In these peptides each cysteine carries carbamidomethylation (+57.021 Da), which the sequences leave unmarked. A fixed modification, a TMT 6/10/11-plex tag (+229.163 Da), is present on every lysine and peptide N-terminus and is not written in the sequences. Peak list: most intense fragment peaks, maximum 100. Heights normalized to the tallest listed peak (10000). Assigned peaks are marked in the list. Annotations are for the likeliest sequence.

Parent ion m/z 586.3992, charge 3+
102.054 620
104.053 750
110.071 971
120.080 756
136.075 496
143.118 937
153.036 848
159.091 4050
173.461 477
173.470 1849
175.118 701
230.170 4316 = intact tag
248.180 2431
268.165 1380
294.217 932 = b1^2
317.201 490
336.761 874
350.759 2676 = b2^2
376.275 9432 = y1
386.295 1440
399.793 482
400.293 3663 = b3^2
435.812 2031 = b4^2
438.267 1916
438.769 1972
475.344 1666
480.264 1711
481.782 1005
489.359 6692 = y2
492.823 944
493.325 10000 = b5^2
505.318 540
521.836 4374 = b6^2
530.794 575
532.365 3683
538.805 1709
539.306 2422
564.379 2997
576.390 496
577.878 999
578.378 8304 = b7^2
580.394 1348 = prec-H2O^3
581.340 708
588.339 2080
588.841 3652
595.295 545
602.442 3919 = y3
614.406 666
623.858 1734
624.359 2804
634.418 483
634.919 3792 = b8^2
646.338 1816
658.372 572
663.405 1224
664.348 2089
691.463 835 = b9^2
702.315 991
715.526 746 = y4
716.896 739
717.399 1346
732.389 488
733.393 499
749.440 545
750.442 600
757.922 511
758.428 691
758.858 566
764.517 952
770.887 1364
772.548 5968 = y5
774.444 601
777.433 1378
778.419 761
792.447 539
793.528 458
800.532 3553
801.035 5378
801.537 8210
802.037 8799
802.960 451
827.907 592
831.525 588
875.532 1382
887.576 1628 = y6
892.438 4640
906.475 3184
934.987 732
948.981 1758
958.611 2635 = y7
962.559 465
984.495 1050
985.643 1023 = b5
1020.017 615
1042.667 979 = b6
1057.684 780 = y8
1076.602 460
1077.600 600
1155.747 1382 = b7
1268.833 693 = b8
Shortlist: {"KLVADGLIIK": 0.99}
PTMs: only the fixed ones; Error: -2.1 ppm; Explained intensity: 40%; Taxon: Chaetomium thermophilum

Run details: Species sampled: Thermochaetoides thermophila. Experimental condition: strain: CGMCC 3.17990; material: mycelium; medium: CCM medium; time: 3 days growth; temperature: 30, 50 and 55 °C mixed in one TMT set; fraction: 5. Enzyme: trypsin. Precursors were fragmented using HCD; instrument: Q Exactive Plus.